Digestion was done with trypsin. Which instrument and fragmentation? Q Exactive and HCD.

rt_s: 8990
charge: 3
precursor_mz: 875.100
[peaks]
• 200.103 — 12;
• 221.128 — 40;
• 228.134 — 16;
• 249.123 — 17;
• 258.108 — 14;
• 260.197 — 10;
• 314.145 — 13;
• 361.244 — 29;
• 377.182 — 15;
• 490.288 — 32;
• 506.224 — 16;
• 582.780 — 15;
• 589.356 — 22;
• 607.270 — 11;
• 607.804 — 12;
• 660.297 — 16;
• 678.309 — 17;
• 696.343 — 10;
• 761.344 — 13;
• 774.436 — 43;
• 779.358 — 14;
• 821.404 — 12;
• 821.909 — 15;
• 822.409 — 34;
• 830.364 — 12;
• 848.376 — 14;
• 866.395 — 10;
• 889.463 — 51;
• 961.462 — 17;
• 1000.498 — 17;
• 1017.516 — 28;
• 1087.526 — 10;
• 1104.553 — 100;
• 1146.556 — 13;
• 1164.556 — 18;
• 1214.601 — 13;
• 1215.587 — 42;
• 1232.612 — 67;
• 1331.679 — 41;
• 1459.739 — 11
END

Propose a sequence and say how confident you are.
TFQETATSLNAQVQSQDGQVETLK (prob. 0.99)

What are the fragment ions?
260.197 = y2; 361.244 = y3; 490.288 = y4; 589.356 = y5; 774.436 = y7; 889.463 = y8; 1017.516 = y9; 1104.553 = y10; 1232.612 = y11; 1331.679 = y12; 1459.739 = y13; 249.123 = b2; 377.182 = b3; 506.224 = b4; 607.270 = b5; 678.309 = b6; 779.358 = b7; 866.395 = b8; 1164.556 = b11; 1000.498 = y9-NH3; 1087.526 = y10-NH3; 1214.601 = y11-H2O; 1215.587 = y11-NH3; 607.804 = y11-H2O++; 660.297 = b6-H2O; 761.344 = b7-H2O; 848.376 = b8-H2O; 961.462 = b9-H2O; 221.128 = a2; 200.103 = int. AQ; 228.134 = int. LN; 258.108 = int. QE; 314.145 = int. NAQ

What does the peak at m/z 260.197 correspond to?
m/z: 260.197 | Ion: y2 | Description: the last 2 residues (LK), charge 1+

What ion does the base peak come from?
m/z 1104.553, ion y10, the last 10 residues (SQDGQVETLK), charge 1+.